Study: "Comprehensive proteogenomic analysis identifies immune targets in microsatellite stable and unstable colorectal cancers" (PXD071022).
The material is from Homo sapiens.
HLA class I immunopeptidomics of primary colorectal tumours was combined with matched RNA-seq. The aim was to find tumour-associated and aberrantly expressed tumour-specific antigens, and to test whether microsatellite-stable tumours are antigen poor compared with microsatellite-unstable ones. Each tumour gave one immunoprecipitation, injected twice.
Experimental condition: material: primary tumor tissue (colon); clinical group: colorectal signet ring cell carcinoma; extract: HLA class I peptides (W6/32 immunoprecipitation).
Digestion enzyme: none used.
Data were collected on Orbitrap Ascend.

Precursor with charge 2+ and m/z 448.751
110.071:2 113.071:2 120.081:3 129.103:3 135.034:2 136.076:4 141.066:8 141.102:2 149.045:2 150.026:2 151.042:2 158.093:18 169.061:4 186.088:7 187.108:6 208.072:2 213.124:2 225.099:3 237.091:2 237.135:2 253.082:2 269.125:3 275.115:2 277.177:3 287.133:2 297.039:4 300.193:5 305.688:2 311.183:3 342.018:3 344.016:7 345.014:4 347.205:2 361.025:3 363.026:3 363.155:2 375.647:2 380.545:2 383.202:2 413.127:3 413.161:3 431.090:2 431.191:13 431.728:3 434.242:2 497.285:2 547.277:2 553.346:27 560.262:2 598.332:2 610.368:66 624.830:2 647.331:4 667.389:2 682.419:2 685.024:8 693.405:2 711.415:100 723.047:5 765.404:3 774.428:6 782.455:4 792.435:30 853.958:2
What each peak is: y3+ at 300.193; y5+ at 553.346; y5++ at 277.177; y6+ at 610.368; y6++ at 305.688; y7+ at 711.415; y8+ at 782.455; b2+ at 186.088; b3+ at 287.133; b8+ at 765.404; b8++ at 383.202; y7-H2O+ at 693.405; y7-H2O++ at 347.205; b2-NH3+ at 169.061; b3-H2O+ at 269.125; a2+ at 158.093; internal-GPR at 311.183
Putative IDs:
- NATGPRPAL: very high, 99%
Molecular formula: C38H65N13O12
Intensity explained: 59%
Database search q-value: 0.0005
Protein: Dynamin-1-like protein (DNM1L, O00429)
Residues: 398-406
Organism: Homo sapiens
Neutral mass: 895.487 Da